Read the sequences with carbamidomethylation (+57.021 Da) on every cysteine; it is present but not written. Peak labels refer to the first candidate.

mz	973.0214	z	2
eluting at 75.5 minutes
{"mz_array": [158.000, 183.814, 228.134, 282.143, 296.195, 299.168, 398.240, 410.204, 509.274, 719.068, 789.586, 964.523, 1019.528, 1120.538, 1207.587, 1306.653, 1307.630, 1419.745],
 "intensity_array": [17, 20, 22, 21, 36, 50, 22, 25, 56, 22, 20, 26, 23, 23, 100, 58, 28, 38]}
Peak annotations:
| m/z | ion |
|---|---|
| 1019.53 | y10 |
| 1120.54 | y11 +T |
| 1207.59 | y12 +S |
| 1306.65 | y13 +V |
| 1419.75 | y14 +L |
| 299.17 | b3 +QGI |
| 282.14 | b3-NH3 |
| 410.20 | b4-NH3 |
| 509.27 | b5-NH3 |
| 964.52 | precursor-NH3^2 |
| 228.13 | internal QV |
| 398.24 | internal GIQV |
Peptide call: QGIQVLVSTSNVSSLEGAR
How sure: 90%
Next best: none in contention
Modifications: none; Molecular formula: C81H141N25O30; Theoretical neutral mass: 1944.0276 Da; Precursor mass error: +0.3 ppm; Share of listed intensity explained: 76%; Source protein: Fatty acid synthase (Fasn, P19096); Residues: 1928-1946; Neutral mass: 1944.028 Da

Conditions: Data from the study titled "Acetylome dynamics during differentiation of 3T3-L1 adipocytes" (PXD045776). Sample species: Mus musculus. Sample details: strain: 3T3-L1; material: differentiating adipocyte cells; extract: acetyl-lysine peptide immunoaffinity enrichment. Digested with trypsin. The data come from Q Exactive HF.